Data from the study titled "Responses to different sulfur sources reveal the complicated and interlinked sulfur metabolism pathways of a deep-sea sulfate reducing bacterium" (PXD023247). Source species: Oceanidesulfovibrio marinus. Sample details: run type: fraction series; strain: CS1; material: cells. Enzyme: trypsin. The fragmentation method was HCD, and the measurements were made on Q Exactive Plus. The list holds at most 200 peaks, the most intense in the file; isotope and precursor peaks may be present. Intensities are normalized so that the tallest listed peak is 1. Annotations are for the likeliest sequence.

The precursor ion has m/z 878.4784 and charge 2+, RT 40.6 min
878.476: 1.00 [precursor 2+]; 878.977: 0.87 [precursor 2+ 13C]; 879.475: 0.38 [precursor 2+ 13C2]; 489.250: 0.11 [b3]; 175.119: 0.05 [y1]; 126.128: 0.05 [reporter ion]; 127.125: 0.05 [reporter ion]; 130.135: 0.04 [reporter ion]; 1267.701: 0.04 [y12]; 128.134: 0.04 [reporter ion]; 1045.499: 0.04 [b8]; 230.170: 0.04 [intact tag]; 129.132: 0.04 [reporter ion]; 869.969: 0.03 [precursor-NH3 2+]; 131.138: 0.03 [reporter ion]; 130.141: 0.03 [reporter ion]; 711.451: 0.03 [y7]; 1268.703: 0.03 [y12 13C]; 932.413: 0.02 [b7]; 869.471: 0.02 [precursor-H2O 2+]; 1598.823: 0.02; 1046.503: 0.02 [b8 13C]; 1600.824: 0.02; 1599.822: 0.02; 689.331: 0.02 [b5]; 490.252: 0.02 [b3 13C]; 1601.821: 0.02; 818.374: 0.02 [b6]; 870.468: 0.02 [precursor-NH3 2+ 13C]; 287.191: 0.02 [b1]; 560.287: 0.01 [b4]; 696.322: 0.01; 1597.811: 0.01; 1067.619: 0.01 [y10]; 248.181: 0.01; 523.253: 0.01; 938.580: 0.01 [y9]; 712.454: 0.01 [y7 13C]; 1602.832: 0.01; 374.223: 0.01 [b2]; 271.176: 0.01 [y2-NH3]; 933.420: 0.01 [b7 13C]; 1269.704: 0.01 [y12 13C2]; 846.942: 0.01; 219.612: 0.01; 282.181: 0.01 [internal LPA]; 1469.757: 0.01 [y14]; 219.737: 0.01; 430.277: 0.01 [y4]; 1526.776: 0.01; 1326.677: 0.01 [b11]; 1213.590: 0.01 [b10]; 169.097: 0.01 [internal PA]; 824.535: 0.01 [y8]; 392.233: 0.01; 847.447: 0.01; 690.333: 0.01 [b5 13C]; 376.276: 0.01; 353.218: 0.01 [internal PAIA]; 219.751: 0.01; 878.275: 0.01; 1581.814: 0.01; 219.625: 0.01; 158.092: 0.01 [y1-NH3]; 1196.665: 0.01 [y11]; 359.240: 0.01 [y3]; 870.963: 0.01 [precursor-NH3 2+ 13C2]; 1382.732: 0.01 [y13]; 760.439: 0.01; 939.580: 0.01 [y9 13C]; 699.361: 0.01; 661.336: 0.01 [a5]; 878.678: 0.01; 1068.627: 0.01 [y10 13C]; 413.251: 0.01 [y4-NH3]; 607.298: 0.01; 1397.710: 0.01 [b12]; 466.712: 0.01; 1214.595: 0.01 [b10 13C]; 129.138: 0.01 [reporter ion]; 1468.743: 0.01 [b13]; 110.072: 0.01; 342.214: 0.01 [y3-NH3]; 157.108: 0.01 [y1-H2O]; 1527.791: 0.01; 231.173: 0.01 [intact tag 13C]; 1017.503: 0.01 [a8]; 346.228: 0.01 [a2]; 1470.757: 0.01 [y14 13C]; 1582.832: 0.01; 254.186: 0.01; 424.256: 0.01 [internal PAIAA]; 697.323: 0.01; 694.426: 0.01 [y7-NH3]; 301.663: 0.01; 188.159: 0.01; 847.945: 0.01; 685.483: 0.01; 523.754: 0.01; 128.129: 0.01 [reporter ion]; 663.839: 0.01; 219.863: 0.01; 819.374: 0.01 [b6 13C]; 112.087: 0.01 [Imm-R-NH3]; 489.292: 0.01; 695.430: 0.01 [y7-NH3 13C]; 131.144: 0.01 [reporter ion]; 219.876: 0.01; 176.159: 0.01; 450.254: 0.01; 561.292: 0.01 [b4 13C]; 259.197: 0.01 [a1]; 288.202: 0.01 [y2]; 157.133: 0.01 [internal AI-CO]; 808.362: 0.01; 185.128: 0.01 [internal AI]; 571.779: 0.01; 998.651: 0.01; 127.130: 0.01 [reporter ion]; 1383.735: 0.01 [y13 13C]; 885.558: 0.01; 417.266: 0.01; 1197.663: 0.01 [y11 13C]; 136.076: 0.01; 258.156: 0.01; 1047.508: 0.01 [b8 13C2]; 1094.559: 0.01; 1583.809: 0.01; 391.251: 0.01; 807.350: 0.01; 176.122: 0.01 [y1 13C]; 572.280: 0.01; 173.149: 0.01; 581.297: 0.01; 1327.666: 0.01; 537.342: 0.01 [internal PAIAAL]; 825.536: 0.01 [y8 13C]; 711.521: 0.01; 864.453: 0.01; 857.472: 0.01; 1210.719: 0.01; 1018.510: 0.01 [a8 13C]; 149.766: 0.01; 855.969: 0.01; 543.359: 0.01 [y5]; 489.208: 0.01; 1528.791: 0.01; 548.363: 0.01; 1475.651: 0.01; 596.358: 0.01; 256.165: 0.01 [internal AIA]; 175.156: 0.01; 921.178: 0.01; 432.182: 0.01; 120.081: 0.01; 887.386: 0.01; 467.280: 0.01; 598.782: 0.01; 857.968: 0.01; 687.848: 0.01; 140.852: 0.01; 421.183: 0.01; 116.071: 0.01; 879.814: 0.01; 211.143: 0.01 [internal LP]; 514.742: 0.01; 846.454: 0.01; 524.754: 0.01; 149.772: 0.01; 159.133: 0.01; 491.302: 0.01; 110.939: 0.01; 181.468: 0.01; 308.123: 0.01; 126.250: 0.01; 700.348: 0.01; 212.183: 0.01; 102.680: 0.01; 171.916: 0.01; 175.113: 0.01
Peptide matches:
1) (tmt)-GSDAEENLPAIAALR [0.99]
Chemical formula: C72[13C]4H127N20[15N]O26; Precursor mass error: +3.2 ppm; Bond coverage: 13 of 14; Precursor neutral mass: 1754.942 Da; Residues whose order the peaks leave open: P9-A10